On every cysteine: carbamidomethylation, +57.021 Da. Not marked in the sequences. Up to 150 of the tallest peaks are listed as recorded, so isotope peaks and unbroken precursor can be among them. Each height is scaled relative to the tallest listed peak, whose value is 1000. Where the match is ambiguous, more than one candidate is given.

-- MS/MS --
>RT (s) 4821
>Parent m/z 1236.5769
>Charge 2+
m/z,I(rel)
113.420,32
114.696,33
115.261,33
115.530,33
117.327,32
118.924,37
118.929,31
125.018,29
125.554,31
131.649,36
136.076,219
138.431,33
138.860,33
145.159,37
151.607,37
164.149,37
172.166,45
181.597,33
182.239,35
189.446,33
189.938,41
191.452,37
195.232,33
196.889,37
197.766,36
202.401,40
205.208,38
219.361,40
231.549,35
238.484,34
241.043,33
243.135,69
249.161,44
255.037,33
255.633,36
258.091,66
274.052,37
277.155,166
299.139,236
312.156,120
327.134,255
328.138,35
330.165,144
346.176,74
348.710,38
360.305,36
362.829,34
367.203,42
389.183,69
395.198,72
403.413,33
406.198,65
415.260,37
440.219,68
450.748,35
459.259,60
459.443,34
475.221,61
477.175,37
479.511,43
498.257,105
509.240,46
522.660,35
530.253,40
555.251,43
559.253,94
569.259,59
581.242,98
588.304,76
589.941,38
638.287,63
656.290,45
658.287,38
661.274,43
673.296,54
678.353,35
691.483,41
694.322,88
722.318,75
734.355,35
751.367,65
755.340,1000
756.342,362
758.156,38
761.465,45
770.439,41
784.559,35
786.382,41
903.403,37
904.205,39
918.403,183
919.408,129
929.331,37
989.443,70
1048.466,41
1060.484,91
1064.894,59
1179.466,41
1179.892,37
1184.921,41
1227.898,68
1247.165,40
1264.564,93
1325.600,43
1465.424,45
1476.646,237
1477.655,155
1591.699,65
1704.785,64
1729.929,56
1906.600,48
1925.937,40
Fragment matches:
| m/z | ion |
|---|---|
| 498.26 | y4 |
| 658.29 | y5 +C |
| 755.34 | y6 +P |
| 918.40 | y7 +Y |
| 989.44 | y8 +A |
| 1060.48 | y9 +A |
| 1264.56 | y11 +GF |
| 1476.65 | y13 +PD |
| 327.13 | b2 +YY |
| 440.22 | b3 +L |
| 569.26 | b4 +E |
| 656.29 | b5 +S |
| 638.29 | b5-H2O |
| 751.37 | b6-H2O |
| 299.14 | a2 |
| 243.14 | internal-LE |
| 249.16 | internal-YL-CO |
| 258.09 | internal-PC |
| 277.16 | internal-YL |
| 312.16 | internal-LES-H2O |
| 330.17 | internal-LES |
| 406.20 | internal-YLE |
| 559.25 | internal-PDGFAA |
| 136.08 | imm Y |
| 328.14 | b2 iso1 |
| 756.34 | y6 iso1 |
| 919.41 | y7 iso1 |
| 1477.66 | y13 iso1 |
Shortlist: {"YYLESILNPDGFAAYPCTSYK": "99%"}
Mods: only the fixed ones
Calculated monoisotopic mass: 2471.1355 Da
Error: +1.5 ppm
Share of listed intensity explained: 54%
Cleavages seen: 12 of 20
Neutral mass: 2471.139 Da

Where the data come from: The material is from Homo sapiens. Recorded for this sample: clinical group: histologically normal; time: adult; material: pancreas; extract: basic reversed-phase peptide fractionation; method: basic reversed-phase fractionation, LTQ Orbitrap Elite; fraction: 04. The enzyme used for digestion was trypsin. The fragments were produced by HCD.